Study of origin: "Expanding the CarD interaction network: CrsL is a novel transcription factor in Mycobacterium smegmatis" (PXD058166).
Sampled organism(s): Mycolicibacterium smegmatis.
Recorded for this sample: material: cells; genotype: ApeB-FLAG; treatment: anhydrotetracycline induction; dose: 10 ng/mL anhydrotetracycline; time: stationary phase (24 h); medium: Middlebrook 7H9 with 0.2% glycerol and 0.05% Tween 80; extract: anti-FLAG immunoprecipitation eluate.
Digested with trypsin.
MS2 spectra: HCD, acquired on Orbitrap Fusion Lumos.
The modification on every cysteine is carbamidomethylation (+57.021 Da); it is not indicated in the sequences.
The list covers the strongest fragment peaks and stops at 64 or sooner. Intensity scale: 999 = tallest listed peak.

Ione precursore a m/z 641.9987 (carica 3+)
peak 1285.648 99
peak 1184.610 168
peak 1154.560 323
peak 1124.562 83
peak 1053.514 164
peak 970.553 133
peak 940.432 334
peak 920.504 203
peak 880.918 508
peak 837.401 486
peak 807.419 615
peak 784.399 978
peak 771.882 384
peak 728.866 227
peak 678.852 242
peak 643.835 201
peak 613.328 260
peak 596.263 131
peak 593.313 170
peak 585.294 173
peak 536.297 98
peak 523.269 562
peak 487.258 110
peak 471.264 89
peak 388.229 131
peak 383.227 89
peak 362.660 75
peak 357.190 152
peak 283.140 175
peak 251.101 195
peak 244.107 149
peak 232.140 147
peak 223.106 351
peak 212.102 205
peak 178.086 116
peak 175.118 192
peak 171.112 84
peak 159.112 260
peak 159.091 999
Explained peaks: y1 at 175.12; y2 at 232.14; y4 at 388.23; y8 at 807.42; y9 at 920.50; y11 at 1184.61; y12 at 1285.65; y13^2 at 678.85; y15^2 at 784.40; y15^3 at 523.27; y16^3 at 585.29; b2 at 171.11; b3 at 357.19; int(PNA) at 283.14; imm. W at 159.09
Shortlist:
1. IGWPNATTYLGPHQGVGR [confident, 99%]
Chemical formula: C87H130N26O24 | Calculated mass: 1922.9751 Da | Error: -0.4 ppm | Backbone bonds with an ion: 10 of 17 | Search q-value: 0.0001 | Source protein: ESX-1 secretion system protein EccE1 (eccE1, A0QNL0) | Location: 412-429 | Organism: Mycolicibacterium smegmatis | Measured neutral mass: 1922.974 Da